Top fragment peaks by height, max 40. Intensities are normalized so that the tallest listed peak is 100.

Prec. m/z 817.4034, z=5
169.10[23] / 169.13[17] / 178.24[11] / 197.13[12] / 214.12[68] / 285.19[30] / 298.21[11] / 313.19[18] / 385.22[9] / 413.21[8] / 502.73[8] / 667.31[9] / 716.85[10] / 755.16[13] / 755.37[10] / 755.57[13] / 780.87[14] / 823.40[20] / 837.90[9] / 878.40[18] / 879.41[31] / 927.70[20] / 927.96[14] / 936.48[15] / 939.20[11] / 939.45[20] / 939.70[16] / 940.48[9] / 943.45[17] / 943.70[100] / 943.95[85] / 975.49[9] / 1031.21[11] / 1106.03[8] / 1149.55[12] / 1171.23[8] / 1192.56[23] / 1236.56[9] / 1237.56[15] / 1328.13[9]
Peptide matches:
#1 AAAVPVEFQEHHLSEVQNM[Oxidation]ASEEKLEQVLSSMKENK | uncertain, 60%
Neutral mass: 4081.981 Da
Peak annotations: b3 at 214.12, a4 at 285.19, b4 at 313.19, y7 at 823.40, b17-18^2 at 927.96, y8 at 936.48, y17^2 at 975.49, y19^2 at 1106.03

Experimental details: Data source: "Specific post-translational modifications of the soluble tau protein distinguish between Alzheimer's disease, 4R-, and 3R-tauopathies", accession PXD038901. The sample was taken from Homo sapiens. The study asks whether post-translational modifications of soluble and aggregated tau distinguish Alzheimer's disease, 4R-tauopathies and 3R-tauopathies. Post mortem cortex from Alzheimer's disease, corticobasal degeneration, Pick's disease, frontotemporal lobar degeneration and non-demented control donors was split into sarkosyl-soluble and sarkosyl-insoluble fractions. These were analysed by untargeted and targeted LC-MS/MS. Experimental condition: material: post mortem brain cortex. Protein digestion was performed with trypsin. Fragmentation: HCD; instrument: Orbitrap Fusion Lumos.